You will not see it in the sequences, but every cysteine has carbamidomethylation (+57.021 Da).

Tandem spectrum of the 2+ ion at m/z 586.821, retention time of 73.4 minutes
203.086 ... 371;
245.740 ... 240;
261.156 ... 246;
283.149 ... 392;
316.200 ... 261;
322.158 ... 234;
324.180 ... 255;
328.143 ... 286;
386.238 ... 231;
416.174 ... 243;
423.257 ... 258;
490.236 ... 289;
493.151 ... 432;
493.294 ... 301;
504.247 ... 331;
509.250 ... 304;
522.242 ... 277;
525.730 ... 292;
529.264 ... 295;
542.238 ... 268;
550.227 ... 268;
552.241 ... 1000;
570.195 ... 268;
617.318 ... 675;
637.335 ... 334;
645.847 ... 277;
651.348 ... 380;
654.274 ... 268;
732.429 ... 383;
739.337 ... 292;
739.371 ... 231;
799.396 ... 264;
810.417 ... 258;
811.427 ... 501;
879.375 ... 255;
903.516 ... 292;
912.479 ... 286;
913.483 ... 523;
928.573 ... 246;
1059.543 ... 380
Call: IFTPYQYLK - highly likely
Modified residues: none
Calculated mass: 1171.6277 Da
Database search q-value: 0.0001
Protein: Inositol hexakisphosphate and diphosphoinositol-pentakisphosphate kinase (asp1, O74429)
Protein positions: 694-702
Protein's organism: Schizosaccharomyces pombe
Observed mass: 1171.627 Da
Assignments:
261.156,b2
423.257,y3
811.427,y6
912.479,y7
1059.543,y8

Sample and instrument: The sample derives from Schizosaccharomyces pombe 927. Conditions of this sample: material: mitochondria; extract: anti-cMyc immunoprecipitate. The protease here was trypsin. Data were collected on timsTOF Pro.